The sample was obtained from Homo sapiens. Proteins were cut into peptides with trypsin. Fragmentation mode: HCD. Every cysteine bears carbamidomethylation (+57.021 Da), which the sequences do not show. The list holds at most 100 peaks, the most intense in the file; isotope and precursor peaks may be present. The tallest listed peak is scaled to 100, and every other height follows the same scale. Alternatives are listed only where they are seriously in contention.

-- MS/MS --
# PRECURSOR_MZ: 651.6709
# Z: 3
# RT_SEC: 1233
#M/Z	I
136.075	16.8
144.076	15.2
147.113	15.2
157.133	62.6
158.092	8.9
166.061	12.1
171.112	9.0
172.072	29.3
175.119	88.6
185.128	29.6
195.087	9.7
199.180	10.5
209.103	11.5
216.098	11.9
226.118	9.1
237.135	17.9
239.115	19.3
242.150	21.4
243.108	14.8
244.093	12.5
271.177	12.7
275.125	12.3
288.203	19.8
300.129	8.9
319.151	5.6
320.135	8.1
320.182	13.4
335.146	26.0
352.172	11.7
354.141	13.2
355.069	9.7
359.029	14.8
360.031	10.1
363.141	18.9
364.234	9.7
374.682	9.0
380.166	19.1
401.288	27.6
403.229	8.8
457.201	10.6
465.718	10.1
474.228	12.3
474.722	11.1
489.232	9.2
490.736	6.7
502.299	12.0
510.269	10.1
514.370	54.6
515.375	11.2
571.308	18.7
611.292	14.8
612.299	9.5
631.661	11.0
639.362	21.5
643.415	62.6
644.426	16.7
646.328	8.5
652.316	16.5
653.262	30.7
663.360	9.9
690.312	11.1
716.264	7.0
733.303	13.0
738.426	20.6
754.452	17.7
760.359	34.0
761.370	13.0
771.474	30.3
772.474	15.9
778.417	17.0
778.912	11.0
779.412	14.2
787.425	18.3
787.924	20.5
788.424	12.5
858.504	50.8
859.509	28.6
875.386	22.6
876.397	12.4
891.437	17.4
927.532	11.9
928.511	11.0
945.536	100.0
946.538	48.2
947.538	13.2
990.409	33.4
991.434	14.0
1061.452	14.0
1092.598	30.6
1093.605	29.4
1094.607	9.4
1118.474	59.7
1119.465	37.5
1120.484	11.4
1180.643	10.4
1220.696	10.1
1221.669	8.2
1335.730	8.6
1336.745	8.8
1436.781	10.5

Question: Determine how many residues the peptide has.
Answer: A total of 16 residues.

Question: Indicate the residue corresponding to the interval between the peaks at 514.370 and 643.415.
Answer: It works out to 129.045, which fits glutamate (E) (residue mass 129.043).

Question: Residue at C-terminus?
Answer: Residue: arginine (R).

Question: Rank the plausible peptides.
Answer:
  [Carbamyl]-QAHHTDKFSSQELILR 0.99

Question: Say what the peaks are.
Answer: y8 945.536, y1 175.119, y5 643.415, y4 514.370, y7 858.504, y8 iso1 946.538, y9 1092.598, y6 771.474, y9 iso1 1093.605, b1 172.072, y7 iso1 859.509, y3 401.288, y13++ iso1 787.924, y2 288.203, int(HT) 239.115, b3 380.166, b3-NH3 363.141, y13++ 787.425, y6-NH3 754.452, y13-H2O++ 778.417, y6 iso1 772.474, a1 144.076, b2 243.108, y13-H2O++ iso2 779.412, b8-NH3 991.434, int(HTD) 354.141, y8 iso2 947.538, b6 733.303, y2-NH3 271.177, y13++ iso2 788.424, int(HH) 275.125, int(SQ) 216.098, y8-H2O 927.532, a3 352.172, int(AH) 209.103, y4 iso1 515.375, y8-NH3 928.511, y13-H2O++ iso1 778.912, y12 1436.781, y10 1220.696, y9 iso2 1094.607, y1-NH3 158.092, y11 iso1 1336.745, y11 1335.730, b6-NH3 716.264

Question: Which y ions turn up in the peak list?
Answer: y1, y2, y3, y4, y5, y6, y7, y8, y9, y10, y11, y12 and y13.

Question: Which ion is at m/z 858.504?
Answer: Identity of m/z 858.504: y7 - the last 7 residues (SQELILR), charge 1+.

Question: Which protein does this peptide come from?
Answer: Protein-glutamine gamma-glutamyltransferase E (TGM3, Q08188), residues 18 to 33.

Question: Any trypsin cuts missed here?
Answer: The peptide has 1, after K7.